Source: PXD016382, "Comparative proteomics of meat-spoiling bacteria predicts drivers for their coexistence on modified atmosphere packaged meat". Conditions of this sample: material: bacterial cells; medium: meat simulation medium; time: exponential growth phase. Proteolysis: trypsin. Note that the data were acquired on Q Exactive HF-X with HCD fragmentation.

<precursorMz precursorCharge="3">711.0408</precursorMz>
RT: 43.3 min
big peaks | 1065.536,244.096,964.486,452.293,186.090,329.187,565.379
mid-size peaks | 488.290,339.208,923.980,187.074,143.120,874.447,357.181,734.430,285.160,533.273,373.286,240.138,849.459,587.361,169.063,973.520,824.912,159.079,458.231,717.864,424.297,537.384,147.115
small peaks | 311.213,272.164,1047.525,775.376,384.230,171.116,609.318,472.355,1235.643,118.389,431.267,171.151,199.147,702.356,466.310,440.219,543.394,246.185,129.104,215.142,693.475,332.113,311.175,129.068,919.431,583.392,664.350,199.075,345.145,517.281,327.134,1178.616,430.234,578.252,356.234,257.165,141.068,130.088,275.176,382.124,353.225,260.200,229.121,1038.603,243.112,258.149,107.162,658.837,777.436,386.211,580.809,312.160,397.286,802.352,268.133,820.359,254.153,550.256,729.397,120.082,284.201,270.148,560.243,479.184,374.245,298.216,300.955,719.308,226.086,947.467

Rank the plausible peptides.
GQVVVVDGERDEALFNQQK
Estimated probability: 0.99

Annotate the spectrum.
186.090 (b2+); 923.980 (y16++); 874.447 (y15++); 285.160 (b3+); 169.063 (b2-NH3+); 973.520 (y17++); 824.912 (y14++); 717.864 (y12++); 147.115 (y1+); 775.376 (y13++); 384.230 (b4+); 129.104 (y1-H2O+); 664.350 (y5+); 517.281 (y4+); 356.234 (a4+); 257.165 (a3+); 130.088 (y1-NH3+); 275.176 (y2+); 258.149 (y2-NH3+); 777.436 (y6+); 386.211 (y3-NH3+); 397.286 (internal VVVV); 268.133 (b3-NH3+); 120.082 (Imm-F); 298.216 (internal VVV)

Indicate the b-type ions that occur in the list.
b2, b3 and b4.

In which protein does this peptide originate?
Adenine deaminase (adeC, A0A2X0QK77, Brochothrix thermosphacta), residues 349 to 367; it is shared, with other genes numbering 1.

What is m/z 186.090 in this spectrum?
m/z 186.090 corresponds to b2+, i.e. the first 2 residues (GQ), charge 1+.

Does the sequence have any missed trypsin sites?
It contains 1, located after R10.